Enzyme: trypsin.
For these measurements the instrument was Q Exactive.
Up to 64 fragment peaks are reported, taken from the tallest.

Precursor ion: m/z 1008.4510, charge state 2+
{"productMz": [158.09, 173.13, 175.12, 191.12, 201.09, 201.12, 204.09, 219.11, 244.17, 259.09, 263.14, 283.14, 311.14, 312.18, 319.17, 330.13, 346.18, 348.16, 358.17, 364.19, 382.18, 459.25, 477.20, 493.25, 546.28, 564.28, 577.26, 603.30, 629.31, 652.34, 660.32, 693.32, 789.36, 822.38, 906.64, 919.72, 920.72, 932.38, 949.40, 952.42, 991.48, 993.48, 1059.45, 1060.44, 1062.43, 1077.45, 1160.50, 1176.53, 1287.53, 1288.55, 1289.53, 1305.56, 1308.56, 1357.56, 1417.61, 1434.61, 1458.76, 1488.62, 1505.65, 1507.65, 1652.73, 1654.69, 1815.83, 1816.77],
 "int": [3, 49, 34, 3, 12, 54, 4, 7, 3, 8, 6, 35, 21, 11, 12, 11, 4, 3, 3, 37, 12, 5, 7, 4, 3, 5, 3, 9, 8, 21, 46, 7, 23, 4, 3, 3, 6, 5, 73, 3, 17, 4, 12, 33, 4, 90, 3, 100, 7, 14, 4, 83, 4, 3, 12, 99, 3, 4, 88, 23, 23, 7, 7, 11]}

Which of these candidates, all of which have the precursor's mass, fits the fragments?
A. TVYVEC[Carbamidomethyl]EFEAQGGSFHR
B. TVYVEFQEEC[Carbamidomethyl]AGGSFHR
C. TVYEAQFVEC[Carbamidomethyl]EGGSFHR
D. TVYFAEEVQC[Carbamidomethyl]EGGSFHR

D

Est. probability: 0.99
Identified fragments:
158.09,y(1)-NH3
173.13,a(2)
175.12,y(1)
191.12,internal FA-CO
201.09,internal AE
201.12,b(2)
219.11,internal FA
259.09,internal EE
263.14,internal VY
283.14,internal YF-CO
311.14,internal YF
312.18,y(2)
330.13,internal AEE
346.18,b(3)-H2O
348.16,internal FAE
364.19,b(3)
382.18,internal YFA
459.25,y(3)
477.20,internal FAEE
493.25,b(4)-H2O
546.28,y(4)
564.28,b(5)-H2O
603.30,y(5)
660.32,y(6)
693.32,b(6)-H2O
949.40,y(8)
1059.45,y(9)-H2O
1060.44,y(9)-NH3
1077.45,y(9)
1176.53,y(10)
1288.55,y(11)-NH3
1305.56,y(11)
1434.61,y(12)
1488.62,y(13)-NH3
1505.65,y(13)
1652.73,y(14)